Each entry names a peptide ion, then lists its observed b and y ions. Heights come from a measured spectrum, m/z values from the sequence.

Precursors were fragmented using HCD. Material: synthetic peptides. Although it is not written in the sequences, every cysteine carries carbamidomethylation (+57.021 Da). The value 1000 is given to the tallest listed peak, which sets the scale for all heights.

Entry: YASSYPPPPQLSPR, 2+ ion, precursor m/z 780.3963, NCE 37
mz:175.119 | rel:20 | ion:y1
mz:235.108 | rel:170 | ion:b2
mz:272.172 | rel:30 | ion:y2
mz:322.140 | rel:40 | ion:b3
mz:359.204 | rel:30 | ion:y3
mz:397.730 | rel:300 | ion:y7(2+)
mz:409.172 | rel:10 | ion:b4
mz:446.256 | rel:200 | ion:y8(2+)
mz:472.288 | rel:40 | ion:y4
mz:494.782 | rel:130 | ion:y9(2+)
mz:600.346 | rel:20 | ion:y5
mz:697.399 | rel:150 | ion:y6
mz:794.452 | rel:310 | ion:y7
mz:891.505 | rel:360 | ion:y8
mz:988.557 | rel:1000 | ion:y9
mz:1151.621 | rel:50 | ion:y10
mz:1238.653 | rel:20 | ion:y11
mz:1325.685 | rel:20 | ion:y12

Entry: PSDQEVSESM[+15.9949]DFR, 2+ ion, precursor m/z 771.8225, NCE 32
mz:175.119 | rel:160 | ion:y1
mz:185.092 | rel:240 | ion:b2
mz:300.119 | rel:400 | ion:b3
mz:322.187 | rel:1000 | ion:y2
mz:428.178 | rel:280 | ion:b4
mz:437.214 | rel:40 | ion:y3
mz:557.220 | rel:410 | ion:b5
mz:558.237 | rel:50 | ion:y9(2+)
mz:584.250 | rel:40 | ion:y4
mz:656.289 | rel:150 | ion:b6
mz:671.282 | rel:170 | ion:y5
mz:743.321 | rel:50 | ion:b7
mz:800.324 | rel:120 | ion:y6
mz:872.363 | rel:40 | ion:b8
mz:887.356 | rel:640 | ion:y7
mz:986.425 | rel:370 | ion:y8
mz:1115.467 | rel:200 | ion:y9
mz:1221.458 | rel:30 | ion:b11
mz:1243.526 | rel:80 | ion:y10
mz:1358.553 | rel:100 | ion:y11
mz:1445.585 | rel:120 | ion:y12

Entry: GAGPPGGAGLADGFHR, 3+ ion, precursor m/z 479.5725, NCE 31
mz:129.066 | rel:90 | ion:b2
mz:175.119 | rel:90 | ion:y1
mz:186.087 | rel:60 | ion:b3
mz:258.638 | rel:80 | ion:y4(2+)
mz:283.140 | rel:120 | ion:b4
mz:312.178 | rel:80 | ion:y2
mz:316.151 | rel:60 | ion:y5(2+)
mz:351.670 | rel:70 | ion:y6(2+)
mz:380.193 | rel:20 | ion:b5
mz:408.212 | rel:20 | ion:y7(2+)
mz:436.722 | rel:20 | ion:y8(2+)
mz:437.214 | rel:110 | ion:b6
mz:459.246 | rel:40 | ion:y3
mz:472.241 | rel:20 | ion:y9(2+)
mz:494.236 | rel:40 | ion:b7
mz:500.752 | rel:40 | ion:y10(2+)
mz:516.268 | rel:310 | ion:y4
mz:529.262 | rel:100 | ion:y11(2+)
mz:577.789 | rel:1000 | ion:y12(2+)
mz:622.294 | rel:30 | ion:b9
mz:626.315 | rel:220 | ion:y13(2+)
mz:631.295 | rel:290 | ion:y5
mz:654.826 | rel:50 | ion:y14(2+)
mz:702.332 | rel:340 | ion:y6
mz:735.378 | rel:20 | ion:b10
mz:815.416 | rel:50 | ion:y7
mz:872.437 | rel:130 | ion:y8
mz:943.474 | rel:30 | ion:y9
mz:1000.496 | rel:60 | ion:y10
mz:1057.517 | rel:120 | ion:y11
mz:1154.570 | rel:120 | ion:y12

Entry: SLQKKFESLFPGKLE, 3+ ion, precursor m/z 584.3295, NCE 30
mz:148.060 | rel:130 | ion:y1
mz:201.123 | rel:220 | ion:b2
mz:261.145 | rel:90 | ion:y2
mz:272.160 | rel:270 | ion:y5(2+)
mz:329.182 | rel:40 | ion:b3
mz:345.695 | rel:80 | ion:y6(2+)
mz:389.239 | rel:50 | ion:y3
mz:431.245 | rel:70 | ion:b7(2+)
mz:446.261 | rel:80 | ion:y4
mz:474.761 | rel:20 | ion:b8(2+)
mz:531.303 | rel:70 | ion:b9(2+)
mz:543.314 | rel:1000 | ion:y5
mz:604.837 | rel:70 | ion:b10(2+)
mz:681.874 | rel:30 | ion:b12(2+)
mz:690.382 | rel:260 | ion:y6
mz:711.903 | rel:50 | ion:y12(2+)
mz:745.922 | rel:50 | ion:b13(2+)
mz:802.464 | rel:30 | ion:b14(2+)
mz:803.466 | rel:30 | ion:y7
mz:832.475 | rel:10 | ion:y14(2+)
mz:861.483 | rel:90 | ion:b7
mz:890.498 | rel:30 | ion:y8
mz:948.515 | rel:20 | ion:b8
mz:1061.599 | rel:50 | ion:b9
mz:1208.667 | rel:50 | ion:b10

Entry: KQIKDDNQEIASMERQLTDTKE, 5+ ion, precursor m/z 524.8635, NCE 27
mz:148.060 | rel:340 | ion:y1
mz:257.161 | rel:30 | ion:b2
mz:276.155 | rel:80 | ion:y2
mz:367.184 | rel:70 | ion:b9(3+)
mz:370.245 | rel:150 | ion:b3
mz:377.203 | rel:200 | ion:y3
mz:417.540 | rel:20 | ion:y10(3+)
mz:421.722 | rel:50 | ion:b7(2+)
mz:446.550 | rel:30 | ion:y11(3+)
mz:470.229 | rel:30 | ion:y12(3+)
mz:485.751 | rel:190 | ion:b8(2+)
mz:492.230 | rel:130 | ion:y4
mz:495.764 | rel:60 | ion:y8(2+)
mz:550.273 | rel:1000 | ion:b9(2+)
mz:560.286 | rel:240 | ion:y9(2+)
mz:593.278 | rel:70 | ion:y5
mz:606.815 | rel:300 | ion:b10(2+)
mz:625.806 | rel:270 | ion:y10(2+)
mz:638.983 | rel:90 | ion:b16(3+)
mz:642.333 | rel:150 | ion:b11(2+)
mz:669.322 | rel:690 | ion:y11(2+)
mz:685.849 | rel:40 | ion:b12(2+)
mz:704.840 | rel:610 | ion:y12(2+)
mz:706.362 | rel:30 | ion:y6
mz:761.383 | rel:70 | ion:y13(2+)

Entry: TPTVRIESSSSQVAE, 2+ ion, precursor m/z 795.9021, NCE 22
mz:148.060 | rel:90 | ion:y1
mz:219.098 | rel:220 | ion:y2
mz:318.166 | rel:120 | ion:y3
mz:446.225 | rel:50 | ion:y4
mz:486.261 | rel:20 | ion:b9(2+)
mz:533.257 | rel:50 | ion:y5
mz:555.325 | rel:40 | ion:b5
mz:573.293 | rel:40 | ion:b11(2+)
mz:620.289 | rel:40 | ion:y6
mz:637.323 | rel:660 | ion:b12(2+)
mz:668.409 | rel:50 | ion:b6
mz:686.857 | rel:1000 | ion:b13(2+)
mz:707.321 | rel:20 | ion:y7
mz:722.376 | rel:600 | ion:b14(2+)
mz:794.353 | rel:90 | ion:y8
mz:797.452 | rel:150 | ion:b7
mz:884.484 | rel:60 | ion:b8
mz:923.395 | rel:30 | ion:y9
mz:971.516 | rel:80 | ion:b9
mz:1036.479 | rel:10 | ion:y10
mz:1058.548 | rel:100 | ion:b10
mz:1145.580 | rel:90 | ion:b11
mz:1273.638 | rel:280 | ion:b12
mz:1372.707 | rel:140 | ion:b13